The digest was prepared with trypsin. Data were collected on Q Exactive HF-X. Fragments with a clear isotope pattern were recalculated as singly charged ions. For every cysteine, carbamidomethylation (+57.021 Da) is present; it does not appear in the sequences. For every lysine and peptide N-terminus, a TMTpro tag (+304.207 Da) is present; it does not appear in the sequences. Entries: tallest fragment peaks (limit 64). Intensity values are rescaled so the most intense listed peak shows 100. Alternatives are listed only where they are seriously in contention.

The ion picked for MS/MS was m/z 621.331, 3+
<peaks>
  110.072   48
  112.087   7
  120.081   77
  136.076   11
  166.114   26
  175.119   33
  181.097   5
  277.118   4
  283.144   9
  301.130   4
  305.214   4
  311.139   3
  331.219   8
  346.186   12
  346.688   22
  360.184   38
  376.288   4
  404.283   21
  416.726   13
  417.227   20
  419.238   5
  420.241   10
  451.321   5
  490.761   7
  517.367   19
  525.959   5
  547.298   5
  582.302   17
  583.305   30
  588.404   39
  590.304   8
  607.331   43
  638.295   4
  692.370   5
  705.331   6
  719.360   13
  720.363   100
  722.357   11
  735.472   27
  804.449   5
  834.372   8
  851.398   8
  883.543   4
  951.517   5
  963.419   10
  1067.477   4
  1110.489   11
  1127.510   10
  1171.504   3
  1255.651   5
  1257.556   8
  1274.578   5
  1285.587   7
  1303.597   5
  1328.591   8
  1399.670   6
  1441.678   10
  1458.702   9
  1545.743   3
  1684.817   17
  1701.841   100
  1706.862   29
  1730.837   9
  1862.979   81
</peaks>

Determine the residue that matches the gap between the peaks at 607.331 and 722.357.
The gap amounts to 115.026; the matching residue is aspartate (D) at residue mass 115.027.

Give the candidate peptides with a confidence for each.
VLAFFEEDFERR
Est. probability: 99%
Runners-up: -

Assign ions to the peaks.
120.081 [imm F]; 607.331 [y4]; 588.404 [b3]; 175.119 [y1]; 735.472 [b4]; 166.114 [y2^2+]; 404.283 [b1]; 517.367 [b2]; 722.357 [y5]; 1110.489 [y8-NH3]; 1441.678 [y11-NH3]; 963.419 [y7-NH3]; 1127.510 [y8]; 1458.702 [y11]; 590.304 [y4-NH3]; 1328.591 [y10-NH3]; 331.219 [y2]; 851.398 [y6]; 1257.556 [y9-NH3]; 834.372 [y6-NH3]; 112.087 [imm R-NH3]; 705.331 [y5-NH3]; 1274.578 [y9]; 1255.651 [b8]; 305.214 [cleaved tag]; 376.288 [a1]

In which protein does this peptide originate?
KIF-binding protein (KIF1BP, A0A9F5MPZ2), residues 400 to 411.

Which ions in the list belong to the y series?
y1, y2, y4, y5, y6, y8, y9 and y11.

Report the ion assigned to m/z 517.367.
m/z 517.367: b2, the first 2 residues (VL), charge 1+.

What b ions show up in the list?
b1, b2, b3, b4 and b8.